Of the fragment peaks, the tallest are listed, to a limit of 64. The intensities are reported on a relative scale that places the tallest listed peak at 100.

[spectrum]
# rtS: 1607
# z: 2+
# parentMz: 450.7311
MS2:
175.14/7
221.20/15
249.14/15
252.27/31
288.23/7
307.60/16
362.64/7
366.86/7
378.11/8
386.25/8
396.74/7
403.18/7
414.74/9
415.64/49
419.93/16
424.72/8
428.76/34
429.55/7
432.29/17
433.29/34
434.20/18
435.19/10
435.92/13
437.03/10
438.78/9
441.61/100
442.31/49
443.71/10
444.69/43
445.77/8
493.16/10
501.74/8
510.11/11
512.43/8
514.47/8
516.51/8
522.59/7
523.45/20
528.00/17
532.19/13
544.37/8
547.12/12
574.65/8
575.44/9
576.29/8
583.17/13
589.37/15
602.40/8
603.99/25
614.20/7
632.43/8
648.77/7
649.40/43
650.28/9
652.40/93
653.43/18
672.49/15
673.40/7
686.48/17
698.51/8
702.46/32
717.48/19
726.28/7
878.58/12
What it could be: {"TFEGVDPK[+8.0142]": 0.95}
Formula: C34[13C]6H61N7[15N]2O14
Mass error: -0.4 ppm
Explained intensity: 32%
Stretches of unproven order: T1-F2, G4-D6, P7-K8
Fragment matches:
* 252.27 = y2
* 523.45 = y5
* 652.40 = y6
* 249.14 = b2
* 378.11 = b3
* 649.40 = b6
* 221.20 = a2
* 441.61 = parent-H2O^2+
* 650.28 = b6 M+1
* 653.43 = y6 M+1

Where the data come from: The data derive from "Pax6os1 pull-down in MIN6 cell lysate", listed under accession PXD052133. The origin of the sample is Mus musculus. Recorded for this sample: strain: MIN6; material: cell lysate; treatment: RNA pull-down; bait: Pax6os1 (heavy) mixed with Slc16a1 3' UTR control (light). The digestion used trypsin. Instrument used: Orbitrap Fusion. Fragmentation used: CID. Fragment m/z values are accurate only to about 0.5.